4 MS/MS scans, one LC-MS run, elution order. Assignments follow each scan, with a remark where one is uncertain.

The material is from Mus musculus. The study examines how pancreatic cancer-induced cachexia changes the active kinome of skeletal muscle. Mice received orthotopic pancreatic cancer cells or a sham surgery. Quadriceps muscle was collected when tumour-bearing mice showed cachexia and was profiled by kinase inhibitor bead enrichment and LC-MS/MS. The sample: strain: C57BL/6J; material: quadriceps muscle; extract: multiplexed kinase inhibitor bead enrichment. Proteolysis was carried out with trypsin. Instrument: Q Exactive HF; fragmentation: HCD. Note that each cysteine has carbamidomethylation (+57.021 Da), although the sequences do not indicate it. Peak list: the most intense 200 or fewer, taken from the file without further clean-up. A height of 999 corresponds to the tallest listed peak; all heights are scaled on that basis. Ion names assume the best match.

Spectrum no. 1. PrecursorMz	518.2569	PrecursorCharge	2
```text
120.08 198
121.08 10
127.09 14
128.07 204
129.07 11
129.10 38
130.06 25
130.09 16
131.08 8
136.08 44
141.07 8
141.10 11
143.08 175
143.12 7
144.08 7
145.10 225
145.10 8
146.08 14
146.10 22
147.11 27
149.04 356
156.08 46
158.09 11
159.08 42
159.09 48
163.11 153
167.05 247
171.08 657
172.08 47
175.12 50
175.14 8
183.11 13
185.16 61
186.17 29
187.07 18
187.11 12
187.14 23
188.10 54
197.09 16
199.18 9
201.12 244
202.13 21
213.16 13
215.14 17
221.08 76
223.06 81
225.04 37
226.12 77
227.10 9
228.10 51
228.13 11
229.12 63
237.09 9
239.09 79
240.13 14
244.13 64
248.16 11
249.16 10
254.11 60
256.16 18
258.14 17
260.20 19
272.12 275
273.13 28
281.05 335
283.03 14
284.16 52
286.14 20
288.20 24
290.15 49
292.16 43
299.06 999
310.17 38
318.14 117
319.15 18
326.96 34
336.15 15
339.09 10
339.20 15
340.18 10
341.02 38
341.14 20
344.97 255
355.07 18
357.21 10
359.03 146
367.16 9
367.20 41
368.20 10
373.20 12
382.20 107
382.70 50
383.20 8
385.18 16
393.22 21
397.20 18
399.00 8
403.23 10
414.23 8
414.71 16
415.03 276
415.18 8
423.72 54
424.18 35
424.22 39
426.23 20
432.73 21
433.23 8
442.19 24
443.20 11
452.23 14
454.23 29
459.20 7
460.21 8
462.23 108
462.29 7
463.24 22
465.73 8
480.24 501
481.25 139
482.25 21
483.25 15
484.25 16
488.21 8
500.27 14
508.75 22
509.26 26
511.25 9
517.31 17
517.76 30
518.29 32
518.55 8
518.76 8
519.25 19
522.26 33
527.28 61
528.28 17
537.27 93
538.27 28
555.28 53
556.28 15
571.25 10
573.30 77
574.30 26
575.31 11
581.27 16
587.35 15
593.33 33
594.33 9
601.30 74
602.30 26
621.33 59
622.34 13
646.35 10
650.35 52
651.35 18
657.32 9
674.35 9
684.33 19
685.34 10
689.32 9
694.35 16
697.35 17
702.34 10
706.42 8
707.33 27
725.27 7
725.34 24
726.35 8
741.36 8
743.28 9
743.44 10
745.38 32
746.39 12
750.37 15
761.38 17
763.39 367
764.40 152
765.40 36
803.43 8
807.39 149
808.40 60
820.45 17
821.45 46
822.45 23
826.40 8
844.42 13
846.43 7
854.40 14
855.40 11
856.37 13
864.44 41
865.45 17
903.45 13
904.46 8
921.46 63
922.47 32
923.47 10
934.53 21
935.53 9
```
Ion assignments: {"120.08": "imm(F)", "121.08": "imm(F) iso1", "158.09": "y(1)-NH3", "175.12": "y(1)", "201.12": "a(2)", "202.13": "a(2) iso1", "229.12": "b(2)", "258.14": "a(3)", "286.14": "b(3)", "393.22": "y(3)", "415.18": "b(4)", "452.23": "y(8)-NH3²⁺", "522.26": "y(4)", "621.33": "y(5)", "622.34": "y(5) iso1", "750.37": "y(6)", "807.39": "y(7)", "808.40": "y(7) iso1", "903.45": "y(8)-NH3", "904.46": "y(8)-NH3 iso1"}
Plausible peptides:
1) DLGEVEFAR (more likely than not)

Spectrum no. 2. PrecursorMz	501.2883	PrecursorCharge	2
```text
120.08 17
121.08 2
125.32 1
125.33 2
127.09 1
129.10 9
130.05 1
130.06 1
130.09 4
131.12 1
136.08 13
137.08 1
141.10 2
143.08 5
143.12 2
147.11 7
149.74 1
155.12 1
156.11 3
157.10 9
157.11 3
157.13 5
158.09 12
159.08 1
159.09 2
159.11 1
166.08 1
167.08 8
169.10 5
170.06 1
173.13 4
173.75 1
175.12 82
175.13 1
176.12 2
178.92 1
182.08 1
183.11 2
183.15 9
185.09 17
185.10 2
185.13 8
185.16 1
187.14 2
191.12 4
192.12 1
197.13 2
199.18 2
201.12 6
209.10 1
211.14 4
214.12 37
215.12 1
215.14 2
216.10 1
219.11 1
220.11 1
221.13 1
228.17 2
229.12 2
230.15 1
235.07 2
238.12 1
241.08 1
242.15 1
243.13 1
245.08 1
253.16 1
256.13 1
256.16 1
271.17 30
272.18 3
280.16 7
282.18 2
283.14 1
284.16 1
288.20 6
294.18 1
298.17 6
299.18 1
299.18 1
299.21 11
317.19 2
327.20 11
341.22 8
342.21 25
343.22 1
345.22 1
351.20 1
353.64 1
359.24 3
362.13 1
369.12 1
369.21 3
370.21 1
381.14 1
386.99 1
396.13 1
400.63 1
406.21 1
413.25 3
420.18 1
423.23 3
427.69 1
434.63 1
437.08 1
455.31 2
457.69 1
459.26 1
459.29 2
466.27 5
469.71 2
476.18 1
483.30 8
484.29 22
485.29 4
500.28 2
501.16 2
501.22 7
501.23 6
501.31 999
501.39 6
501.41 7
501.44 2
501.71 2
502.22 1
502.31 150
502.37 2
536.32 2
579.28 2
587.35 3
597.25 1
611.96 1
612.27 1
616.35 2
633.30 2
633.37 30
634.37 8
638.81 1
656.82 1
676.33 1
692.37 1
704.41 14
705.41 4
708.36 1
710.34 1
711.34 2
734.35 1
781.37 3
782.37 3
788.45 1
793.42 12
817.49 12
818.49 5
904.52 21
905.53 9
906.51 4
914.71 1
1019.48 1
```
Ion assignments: {"120.08": "imm(F)", "121.08": "imm(F) iso1", "141.10": "int. AP-CO", "157.10": "a(2)", "157.11": "y(1)-H2O", "157.13": "int. LA-CO", "158.09": "y(1)-NH3", "167.08": "b(2)-H2O", "169.10": "int. AP", "173.13": "int. SL-CO", "175.12": "y(1)", "176.12": "y(1) iso1", "183.11": "int. SL-H2O", "183.15": "int. PL-CO", "185.09": "b(2)", "185.13": "int. LA", "201.12": "int. SL", "211.14": "int. PL", "280.16": "b(3)-H2O", "282.18": "int. LAP", "298.17": "b(3)", "299.18": "b(3) iso1", "317.19": "y(5)²⁺", "341.22": "a(4)", "351.20": "b(4)-H2O", "369.21": "b(4)", "406.21": "y(3)-NH3", "423.23": "y(3)", "459.26": "int. PLFT", "536.32": "y(4)", "616.35": "y(5)-NH3", "633.37": "y(5)", "634.37": "y(5) iso1", "704.41": "y(6)", "705.41": "y(6) iso1", "817.49": "y(7)", "818.49": "y(7) iso1", "904.52": "y(8)", "905.53": "y(8) iso1"}
Plausible peptides:
1) PSLAPLFTR (almost certain)

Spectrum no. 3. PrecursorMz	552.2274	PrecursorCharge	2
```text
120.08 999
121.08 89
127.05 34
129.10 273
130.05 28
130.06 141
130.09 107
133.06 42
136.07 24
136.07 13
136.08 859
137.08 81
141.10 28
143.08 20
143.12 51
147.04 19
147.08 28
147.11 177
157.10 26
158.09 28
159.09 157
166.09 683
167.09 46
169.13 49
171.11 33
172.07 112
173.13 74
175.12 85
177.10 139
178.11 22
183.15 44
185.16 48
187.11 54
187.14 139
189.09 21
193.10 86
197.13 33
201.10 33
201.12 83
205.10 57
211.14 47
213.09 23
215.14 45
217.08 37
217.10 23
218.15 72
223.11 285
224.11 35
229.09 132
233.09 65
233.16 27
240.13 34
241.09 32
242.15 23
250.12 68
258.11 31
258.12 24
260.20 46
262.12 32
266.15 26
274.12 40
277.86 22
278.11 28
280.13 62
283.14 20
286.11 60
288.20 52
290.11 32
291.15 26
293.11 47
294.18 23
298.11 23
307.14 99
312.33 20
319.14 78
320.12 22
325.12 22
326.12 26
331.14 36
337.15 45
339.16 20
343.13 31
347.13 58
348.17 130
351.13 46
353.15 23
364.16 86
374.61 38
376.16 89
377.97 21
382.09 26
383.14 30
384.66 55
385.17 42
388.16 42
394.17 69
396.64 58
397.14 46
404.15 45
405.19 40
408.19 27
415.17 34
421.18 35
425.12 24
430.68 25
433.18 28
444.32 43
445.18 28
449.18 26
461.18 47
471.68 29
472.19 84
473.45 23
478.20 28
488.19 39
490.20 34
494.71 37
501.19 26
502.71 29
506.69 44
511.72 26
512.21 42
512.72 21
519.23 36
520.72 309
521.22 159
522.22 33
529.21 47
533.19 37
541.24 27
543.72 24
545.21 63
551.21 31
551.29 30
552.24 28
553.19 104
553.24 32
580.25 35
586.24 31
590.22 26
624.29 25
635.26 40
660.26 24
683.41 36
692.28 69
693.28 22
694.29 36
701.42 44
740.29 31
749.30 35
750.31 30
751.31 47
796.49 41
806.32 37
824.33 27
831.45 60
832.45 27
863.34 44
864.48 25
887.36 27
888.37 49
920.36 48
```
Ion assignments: {"120.08": "imm(F)", "121.08": "imm(F) iso1", "133.06": "y(2)", "136.08": "imm(Y)", "137.08": "imm(Y) iso1", "172.07": "y(3)-H2O", "177.10": "a(2)", "178.11": "a(2) iso1", "205.10": "b(2)", "229.09": "int. GGGG", "262.12": "b(3)", "278.11": "int. GGY", "291.15": "a(4)", "319.14": "b(4)", "348.17": "a(5)", "353.15": "y(4)", "376.16": "b(5)", "405.19": "a(6)", "415.17": "b(6)-H2O", "433.18": "b(6)", "543.72": "p-NH3²⁺", "580.25": "b(7)", "694.29": "b(9)", "751.31": "b(10)"}
Plausible peptides:
1) GFGGGGFGGGYGGG (more likely than not)

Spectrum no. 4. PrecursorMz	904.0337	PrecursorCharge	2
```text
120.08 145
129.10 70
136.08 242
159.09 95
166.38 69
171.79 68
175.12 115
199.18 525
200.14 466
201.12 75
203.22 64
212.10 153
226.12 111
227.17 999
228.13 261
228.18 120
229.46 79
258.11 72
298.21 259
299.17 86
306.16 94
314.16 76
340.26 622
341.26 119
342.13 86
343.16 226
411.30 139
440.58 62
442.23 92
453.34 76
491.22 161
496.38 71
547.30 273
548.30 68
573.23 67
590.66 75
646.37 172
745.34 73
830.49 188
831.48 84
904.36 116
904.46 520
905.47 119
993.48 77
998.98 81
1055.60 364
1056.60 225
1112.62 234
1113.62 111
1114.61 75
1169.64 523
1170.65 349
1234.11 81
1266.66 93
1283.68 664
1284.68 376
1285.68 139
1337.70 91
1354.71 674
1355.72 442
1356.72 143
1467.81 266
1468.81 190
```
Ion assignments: none
Plausible peptides: no confident match